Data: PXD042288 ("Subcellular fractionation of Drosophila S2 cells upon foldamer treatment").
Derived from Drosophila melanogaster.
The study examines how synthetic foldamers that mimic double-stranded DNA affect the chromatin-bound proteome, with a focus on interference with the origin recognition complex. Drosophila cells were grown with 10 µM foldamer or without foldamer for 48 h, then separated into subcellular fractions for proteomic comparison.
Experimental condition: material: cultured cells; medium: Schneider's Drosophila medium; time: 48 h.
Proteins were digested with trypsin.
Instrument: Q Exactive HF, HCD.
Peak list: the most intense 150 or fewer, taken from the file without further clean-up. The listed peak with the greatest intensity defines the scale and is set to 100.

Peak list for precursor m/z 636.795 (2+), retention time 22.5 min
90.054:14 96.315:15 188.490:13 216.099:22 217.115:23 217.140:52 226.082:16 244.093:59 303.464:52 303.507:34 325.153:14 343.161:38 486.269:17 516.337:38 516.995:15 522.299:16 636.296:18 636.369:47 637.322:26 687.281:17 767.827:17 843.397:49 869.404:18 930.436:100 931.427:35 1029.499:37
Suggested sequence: NEVSGGNEGGGAPK 90%
Modifications: none; Elemental formula: C50H81N17O22; Calculated mass: 1271.5742 Da; Cleavages seen: 4 of 13; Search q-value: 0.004; Species: Drosophila melanogaster; Precursor neutral mass: 1271.575 Da; Residues whose order the peaks leave open: N1-E2, G5-E8, G9-K14
Annotation: 486.269 y6, 843.397 y10, 930.436 y11, 1029.499 y12, 244.093 b2, 343.161 b3, 226.082 b2-H2O, 325.153 b3-H2O, 216.099 a2